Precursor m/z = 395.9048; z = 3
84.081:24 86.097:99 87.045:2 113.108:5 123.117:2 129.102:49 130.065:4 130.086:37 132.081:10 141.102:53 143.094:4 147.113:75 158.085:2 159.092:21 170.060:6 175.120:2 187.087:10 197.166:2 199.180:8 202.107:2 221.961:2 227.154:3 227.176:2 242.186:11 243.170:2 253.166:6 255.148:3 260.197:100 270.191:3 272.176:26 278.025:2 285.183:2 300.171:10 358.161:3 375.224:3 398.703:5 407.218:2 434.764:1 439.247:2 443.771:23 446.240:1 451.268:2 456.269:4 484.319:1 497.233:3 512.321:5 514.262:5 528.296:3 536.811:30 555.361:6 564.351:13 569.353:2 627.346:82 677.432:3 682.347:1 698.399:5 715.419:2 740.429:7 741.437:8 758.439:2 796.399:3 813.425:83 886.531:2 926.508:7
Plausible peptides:
- LWLRIEDIK, probability 0.99
PTMs: none
Chemical formula: C56H92N14O14
Taxon: Mus musculus
Residues whose order the peaks leave open: L3-R4, I5-E6
Peak identities:
84.081 24 imm. K-NH3
86.097 99 imm. L/I
87.045 2 ?
113.108 5 ?
123.117 2 ?
129.102 49 y1-H2O
130.065 4 ?
130.086 37 y1-NH3
132.081 10 ?
141.102 53 ?
143.094 4 ?
147.113 75 y1
158.085 2 ?
159.092 21 imm. W
170.060 6 ?
175.120 2 ?
187.087 10 ?
197.166 2 ?
199.180 8 ?
202.107 2 ?
221.961 2 ?
227.154 3 ?
227.176 2 ?
242.186 11 y2-H2O
243.170 2 y2-NH3
253.166 6 ?
255.148 3 ?
260.197 100 y2
270.191 3 LR internal
272.176 26 a2
278.025 2 ?
285.183 2 b4++
300.171 10 b2
358.161 3 IED internal
375.224 3 y3
398.703 5 ?
407.218 2 ?
434.764 1 y7-H2O++
439.247 2 ?
443.771 23 y7++
446.240 1 ?
451.268 2 ?
456.269 4 WLR internal
484.319 1 ?
497.233 3 ?
512.321 5 LRIE internal
514.262 5 RIED internal
528.296 3 y8-NH3++
536.811 30 y8++
555.361 6 ?
564.351 13 ?
569.353 2 b4
627.346 82 ?
677.432 3 ?
682.347 1 ?
698.399 5 ?
715.419 2 ?
740.429 7 ?
741.437 8 ?
758.439 2 ?
796.399 3 ?
813.425 83 ?
886.531 2 y7
926.508 7 b7

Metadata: The sample analysed here came from Mus musculus. NP40 lysis; anti-ARAF immunoprecipitation with protein-A magnetic beads; on-bead trypsin/LysC digestion; C18 StageTip desalting; nanoLC on a 50 cm C18 column; Q Exactive HF-X, data-dependent top-20 HCD, label-free. Sample details: strain: NRAS-mutated mouse melanoma cells; material: cultured melanoma cells; medium: HAM F-12 with 10% fetal bovine serum; extract: anti-ARAF immunoprecipitation, on-bead tryptic digest. Digest: trypsin. Peptides were fragmented with HCD and the spectra were recorded on Q Exactive HF-X.